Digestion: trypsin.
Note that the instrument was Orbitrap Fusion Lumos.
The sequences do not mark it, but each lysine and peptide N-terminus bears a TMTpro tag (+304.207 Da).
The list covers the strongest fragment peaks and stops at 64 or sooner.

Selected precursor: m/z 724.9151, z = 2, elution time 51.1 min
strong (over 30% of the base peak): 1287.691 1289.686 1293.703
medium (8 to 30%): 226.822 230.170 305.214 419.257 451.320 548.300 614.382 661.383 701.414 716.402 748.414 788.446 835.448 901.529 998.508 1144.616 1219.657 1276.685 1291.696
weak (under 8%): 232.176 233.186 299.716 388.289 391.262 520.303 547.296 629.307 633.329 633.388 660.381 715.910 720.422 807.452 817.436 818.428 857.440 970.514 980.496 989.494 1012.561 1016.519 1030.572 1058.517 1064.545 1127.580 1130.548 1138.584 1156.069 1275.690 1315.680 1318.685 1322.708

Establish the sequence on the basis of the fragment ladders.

The uncharged mass of the precursor at m/z 724.9151 (2+) is 1447.816 Da.

The y ions, taken from the C-terminus, build up from water plus a proton (19.018):
y1 451.320: +432.302 = K(+304.21)
y2 614.382: +163.062 = Y
y3 701.414: +87.032 = S
y4 788.446: +87.032 = S
y5 901.529: +113.083 = L/I
y6 1030.572: +129.043 = E
Gap between the last y ion and the whole peptide (MH+): 418.25 = N with the terminal +304.21

Reading the b ions from the N-terminus, with a proton (1.007) as the start:
b1 419.257: +418.250 = N with the terminal +304.21
b2 548.300: +129.043 = E
b3 661.383: +113.083 = L/I
b4 748.414: +87.031 = S
b5 835.448: +87.034 = S
b6 998.508: +163.060 = Y
Difference between MH+ less water and the last b ion: 432.30 = K(+304.21)

The sequence assigned to this spectrum is NELSSYK, and its computed mass is 1447.817 Da. Telling L from I takes more than these masses.

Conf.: 0.99
Ions assigned:
y1: 451.320
y2: 614.382
y3: 701.414
y4: 788.446
y5: 901.529
y6: 1030.572
b1: 419.257
b2: 548.300
b3: 661.383
b4: 748.414
b5: 835.448
b6: 998.508
y6-H2O: 1012.561
b5-H2O: 817.436
b6-H2O: 980.496
a1: 391.262
a2: 520.303
a3: 633.388
a4: 720.422
a5: 807.452
a6: 970.514
precursor-H2O^2: 715.910
precursor-NH3^2: 716.402
cleaved tag: 305.214